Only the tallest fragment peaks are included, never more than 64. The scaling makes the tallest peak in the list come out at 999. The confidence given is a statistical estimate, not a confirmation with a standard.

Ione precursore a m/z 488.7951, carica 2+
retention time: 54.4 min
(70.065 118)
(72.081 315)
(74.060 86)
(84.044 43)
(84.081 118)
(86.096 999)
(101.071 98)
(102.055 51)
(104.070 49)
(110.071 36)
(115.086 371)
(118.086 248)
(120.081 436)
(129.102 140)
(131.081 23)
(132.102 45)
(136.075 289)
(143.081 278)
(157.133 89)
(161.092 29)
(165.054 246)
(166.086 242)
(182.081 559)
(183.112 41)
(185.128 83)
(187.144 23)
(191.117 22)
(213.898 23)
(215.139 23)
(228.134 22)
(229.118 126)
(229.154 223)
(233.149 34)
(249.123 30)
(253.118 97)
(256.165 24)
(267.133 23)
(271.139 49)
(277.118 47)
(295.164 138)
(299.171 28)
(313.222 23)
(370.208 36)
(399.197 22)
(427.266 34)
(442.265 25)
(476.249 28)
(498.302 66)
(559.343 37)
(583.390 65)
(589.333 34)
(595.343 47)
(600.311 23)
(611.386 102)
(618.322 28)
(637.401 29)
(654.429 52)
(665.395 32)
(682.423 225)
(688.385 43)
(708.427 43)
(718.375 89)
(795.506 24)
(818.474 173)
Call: LKQQLALY - uncertain, 55%; or LAKNLAALY - outside chance, 15%
More than one peptide fits the precursor and some of the fragments.
Assigned peaks, assuming the first:
(70.065 118) (?)
(72.081 315) (?)
(74.060 86) (?)
(84.044 43) (Imm-Q-NH3)
(84.081 118) (Imm-K-NH3)
(86.096 999) (Imm-L/I)
(101.071 98) (Imm-Q)
(102.055 51) (?)
(104.070 49) (?)
(110.071 36) (?)
(115.086 371) (?)
(118.086 248) (?)
(120.081 436) (?)
(129.102 140) (?)
(131.081 23) (?)
(132.102 45) (?)
(136.075 289) (Imm-Y)
(143.081 278) (?)
(157.133 89) (?)
(161.092 29) (?)
(165.054 246) (?)
(166.086 242) (?)
(182.081 559) (y_1)
(183.112 41) (?)
(185.128 83) (?)
(187.144 23) (?)
(191.117 22) (?)
(213.898 23) (?)
(215.139 23) (?)
(228.134 22) (?)
(229.118 126) (?)
(229.154 223) (?)
(233.149 34) (?)
(249.123 30) (?)
(253.118 97) (?)
(256.165 24) (?)
(267.133 23) (?)
(271.139 49) (?)
(277.118 47) (?)
(295.164 138) (y_2)
(299.171 28) (?)
(313.222 23) (?)
(370.208 36) (internal QQL)
(399.197 22) (?)
(427.266 34) (?)
(442.265 25) (?)
(476.249 28) (?)
(498.302 66) (b_4)
(559.343 37) (?)
(583.390 65) (a_5)
(589.333 34) (?)
(595.343 47) (?)
(600.311 23) (?)
(611.386 102) (b_5)
(618.322 28) (?)
(637.401 29) (?)
(654.429 52) (a_6)
(665.395 32) (b_6-NH3)
(682.423 225) (b_6)
(688.385 43) (?)
(708.427 43) (?)
(718.375 89) (y_6-NH3)
(795.506 24) (b_7)
(818.474 173) (?)

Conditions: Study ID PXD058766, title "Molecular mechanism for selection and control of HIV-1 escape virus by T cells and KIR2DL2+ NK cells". The study covers Homo sapiens and Human immunodeficiency virus 1. No protease step here; the peptides were measured undigested. Which instrument? Q Exactive HF.